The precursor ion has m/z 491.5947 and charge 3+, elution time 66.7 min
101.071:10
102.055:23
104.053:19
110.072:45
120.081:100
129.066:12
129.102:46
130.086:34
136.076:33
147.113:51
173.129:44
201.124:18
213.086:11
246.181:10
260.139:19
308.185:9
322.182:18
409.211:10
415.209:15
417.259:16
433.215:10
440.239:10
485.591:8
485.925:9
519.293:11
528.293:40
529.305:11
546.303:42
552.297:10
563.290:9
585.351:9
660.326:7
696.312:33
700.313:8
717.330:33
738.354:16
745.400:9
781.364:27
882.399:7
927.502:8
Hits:
- EFRLPIGNHFDK, probability 0.99
Modified residues: none | Theoretical neutral mass: 1471.7572 Da | Mass error: +3.4 ppm | Source protein: NADH dehydrogenase [ubiquinone] 1 alpha subcomplex assembly factor 4 (Ndufaf4, Q9D1H6) | Position in protein: 91-102 | Order not fixed by the main ion series: E1-R3, G7-N8, F10-D11
Annotation: 102.055 -> a1, 110.072 -> immonium H, 120.081 -> immonium F, 129.102 -> y1-H2O, 130.086 -> y1-NH3, 147.113 -> y1, 322.182 -> b5^2, 409.211 -> y3, 415.209 -> b3-H2O, 417.259 -> internal FRL, 433.215 -> b3, 485.591 -> p-H2O^3, 485.925 -> p-H2O^3 M+1, 528.293 -> b4-H2O, 546.303 -> b4, 700.313 -> y6-NH3, 717.330 -> y6, 927.502 -> b8

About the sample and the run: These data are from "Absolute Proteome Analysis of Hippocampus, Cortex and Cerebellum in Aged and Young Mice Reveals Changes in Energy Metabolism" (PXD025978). Species: Mus musculus. Sample conditions: strain: C57BL/10J; extract: SDS lysate, MED FASP LysC and trypsin digest. For digestion, trypsin was used. Run on Q Exactive HF, fragmented with HCD.